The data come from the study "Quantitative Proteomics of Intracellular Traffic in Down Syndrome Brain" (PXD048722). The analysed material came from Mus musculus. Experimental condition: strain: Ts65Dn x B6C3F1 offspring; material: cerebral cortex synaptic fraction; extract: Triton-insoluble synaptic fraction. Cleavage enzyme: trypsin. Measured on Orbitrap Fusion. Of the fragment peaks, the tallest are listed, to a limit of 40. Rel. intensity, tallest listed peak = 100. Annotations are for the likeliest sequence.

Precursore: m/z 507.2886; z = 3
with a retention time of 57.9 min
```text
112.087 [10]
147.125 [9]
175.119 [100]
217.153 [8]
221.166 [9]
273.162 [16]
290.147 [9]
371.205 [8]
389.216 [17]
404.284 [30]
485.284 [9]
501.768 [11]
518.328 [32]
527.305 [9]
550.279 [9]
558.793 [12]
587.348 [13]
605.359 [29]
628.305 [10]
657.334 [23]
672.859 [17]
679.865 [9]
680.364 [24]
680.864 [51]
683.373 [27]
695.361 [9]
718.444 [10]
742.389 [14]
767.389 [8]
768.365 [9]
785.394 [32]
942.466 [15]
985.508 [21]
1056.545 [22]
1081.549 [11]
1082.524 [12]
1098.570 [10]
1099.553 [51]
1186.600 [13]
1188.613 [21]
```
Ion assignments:
175.119 → y1 +R
290.147 → y2 +D
389.216 → y3 +V
273.162 → y4^2 +R
501.768 → y8^2
558.793 → y9^2 +N
404.284 → b1 +(tmtpro)-V
518.328 → b2 +N
605.359 → b3 +S
718.444 → b4 +L
371.205 → y3-H2O
527.305 → y4-H2O
657.334 → y5-NH3
785.394 → y6-NH3
985.508 → y8-NH3
1098.570 → y9-H2O
1099.553 → y9-NH3
550.279 → y9-NH3^2
587.348 → b3-H2O
112.087 → Imm-R-NH3
Proposed peptides:
* (tmtpro)-VNSLQERVDR - very high, 99%
Modified residues: a TMTpro tag on the N-terminus
Elemental formula: C57[13C]7H111N19[15N]2O21
Matched intensity: 60%
Source protein: Actin-binding protein WASF1 (Wasf1, Q8R5H6)
Taxon: Mus musculus
Order not shown by the fragments: Q5-E6